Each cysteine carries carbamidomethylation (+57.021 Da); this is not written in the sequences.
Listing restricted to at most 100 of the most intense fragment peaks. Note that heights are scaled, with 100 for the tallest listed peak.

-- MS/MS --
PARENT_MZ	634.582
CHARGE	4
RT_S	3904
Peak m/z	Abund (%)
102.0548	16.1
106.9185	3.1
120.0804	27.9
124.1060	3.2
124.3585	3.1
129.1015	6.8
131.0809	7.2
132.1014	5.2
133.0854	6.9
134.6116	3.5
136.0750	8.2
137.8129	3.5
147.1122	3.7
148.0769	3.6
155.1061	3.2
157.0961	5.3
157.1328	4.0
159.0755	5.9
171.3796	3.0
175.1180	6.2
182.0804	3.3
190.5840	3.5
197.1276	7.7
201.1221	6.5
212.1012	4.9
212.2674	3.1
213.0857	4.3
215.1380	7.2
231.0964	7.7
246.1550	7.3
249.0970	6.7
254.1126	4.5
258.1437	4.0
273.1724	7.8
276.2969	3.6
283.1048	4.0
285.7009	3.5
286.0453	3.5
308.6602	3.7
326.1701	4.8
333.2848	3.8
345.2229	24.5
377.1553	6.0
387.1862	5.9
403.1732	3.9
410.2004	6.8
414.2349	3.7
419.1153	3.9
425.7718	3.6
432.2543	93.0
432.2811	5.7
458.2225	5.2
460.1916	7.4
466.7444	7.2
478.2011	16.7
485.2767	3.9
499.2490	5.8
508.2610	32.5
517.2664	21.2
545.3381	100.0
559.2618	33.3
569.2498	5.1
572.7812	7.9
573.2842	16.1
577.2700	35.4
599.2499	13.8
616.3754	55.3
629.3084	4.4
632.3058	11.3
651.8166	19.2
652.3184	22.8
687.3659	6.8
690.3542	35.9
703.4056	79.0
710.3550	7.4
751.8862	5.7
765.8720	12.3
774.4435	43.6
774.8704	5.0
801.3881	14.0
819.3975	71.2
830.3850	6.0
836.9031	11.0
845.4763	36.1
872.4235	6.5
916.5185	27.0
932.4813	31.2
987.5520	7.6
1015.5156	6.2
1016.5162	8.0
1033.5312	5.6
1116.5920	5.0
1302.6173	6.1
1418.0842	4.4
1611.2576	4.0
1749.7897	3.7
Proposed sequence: [Gln->pyro-Glu]-QHQTVLELTETGVEAAAASAISVAR (0.99)
PTMs: cyclisation to pyroglutamate on the N-terminus
Monoisotopic mass: 2534.2976 Da
Intensity explained: 82%
Bond coverage: 22 of 24
Protein match: Plasma protease C1 inhibitor (SERPING1, P05155)
Position in protein: 442-466
Protein's organism: Homo sapiens
Precursor neutral mass: 2534.299 Da
Fragment assignments:
  175.1180 y1+ +R
  246.1550 y2+ +A
  345.2229 y3+ +V
  432.2543 y4+ +S
  545.3381 y5+ +I
  273.1724 y5++
  616.3754 y6+ +A
  703.4056 y7+ +S
  774.4435 y8+ +A
  845.4763 y9+ +A
  916.5185 y10+ +A
  987.5520 y11+ +A
  1116.5920 y12+ +E
  687.3659 y15++ +TGV
  751.8862 y16++ +E
  249.0970 b2+ +[Gln->pyro-Glu]-QH
  377.1553 b3+ +Q
  478.2011 b4+ +T
  577.2700 b5+ +V
  690.3542 b6+ +L
  819.3975 b7+ +E
  410.2004 b7++
  932.4813 b8+ +L
  466.7444 b8++
  1033.5312 b9+ +T
  517.2664 b9++
  632.3058 b11++ +ET
  710.3550 b13++ +GV
  774.8704 b14++ +E
  414.2349 y9-H2O++
  485.2767 y11-H2O++
  460.1916 b4-H2O+
  559.2618 b5-H2O+
  801.3881 b7-H2O+
  1015.5156 b9-H2O+
  508.2610 b9-H2O++
  572.7812 b10-H2O++
  1302.6173 b12-H2O+
  651.8166 b12-H2O++
  765.8720 b14-H2O++
  836.9031 b16-H2O++
  872.4235 b17-H2O++
  129.1015 GV-CO internal
  131.0809 TG-CO internal
  157.0961 GV internal
  159.0755 TG internal
  197.1276 LT-H2O internal
  201.1221 TV internal
  213.0857 TE-H2O internal
  215.1380 LT internal
  231.0964 TE internal
  258.1437 TGV internal
  387.1862 ETGV internal
  102.0548 immonium E
  652.3184 b12-H2O++ M+1

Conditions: The sample analysed here came from Homo sapiens. The sample: material: urine. Fragmentation mode: HCD.